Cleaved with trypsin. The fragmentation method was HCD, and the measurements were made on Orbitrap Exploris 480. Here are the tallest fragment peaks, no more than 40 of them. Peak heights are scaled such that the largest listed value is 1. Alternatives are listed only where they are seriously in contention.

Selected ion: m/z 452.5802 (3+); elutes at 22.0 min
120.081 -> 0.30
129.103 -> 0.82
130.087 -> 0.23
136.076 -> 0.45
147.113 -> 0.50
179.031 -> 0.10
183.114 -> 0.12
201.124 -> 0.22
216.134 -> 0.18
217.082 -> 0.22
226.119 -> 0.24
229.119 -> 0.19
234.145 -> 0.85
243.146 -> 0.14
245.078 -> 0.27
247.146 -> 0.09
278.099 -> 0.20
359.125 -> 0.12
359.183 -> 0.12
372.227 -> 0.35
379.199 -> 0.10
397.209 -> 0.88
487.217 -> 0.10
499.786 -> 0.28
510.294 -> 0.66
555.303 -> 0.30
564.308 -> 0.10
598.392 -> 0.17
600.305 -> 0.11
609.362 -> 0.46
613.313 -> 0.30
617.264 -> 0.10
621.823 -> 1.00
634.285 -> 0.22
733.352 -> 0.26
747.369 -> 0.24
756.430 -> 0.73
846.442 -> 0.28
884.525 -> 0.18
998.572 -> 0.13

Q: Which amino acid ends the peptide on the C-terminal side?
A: K = lysine.

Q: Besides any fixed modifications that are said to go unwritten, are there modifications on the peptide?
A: Nope.

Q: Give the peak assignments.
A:
* 147.113 = y1 +K
* 234.145 = y2 +S
* 397.209 = y3 +Y
* 510.294 = y4 +I
* 609.362 = y5 +V
* 756.430 = y6 +F
* 884.525 = y7 +K
* 998.572 = y8 +N
* 499.786 = y8++
* 564.308 = y9++ +E
* 621.823 = y10++ +D
* 229.119 = b2 +ID
* 600.305 = b5 +ENK
* 747.369 = b6 +F
* 846.442 = b7 +V
* 129.103 = y1-H2O
* 130.087 = y1-NH3
* 216.134 = y2-H2O
* 379.199 = y3-H2O
* 555.303 = y9-H2O++
* 613.313 = y10-NH3++
* 201.124 = a2
* 217.082 = int DE-CO
* 243.146 = int NK
* 245.078 = int DE
* 247.146 = int FV
* 487.217 = int DENK
* 120.081 = F immonium
* 136.076 = Y immonium

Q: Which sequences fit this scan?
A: IDENKFVIYSK 0.99

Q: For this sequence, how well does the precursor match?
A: The calculated value is m/z 452.5784, and the resulting error is +4.1 ppm.

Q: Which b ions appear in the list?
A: b2, b5, b6 and b7.

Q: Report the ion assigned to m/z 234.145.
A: The peak at m/z 234.145 is the ion y2, which here means the last 2 residues (SK), charge 1+.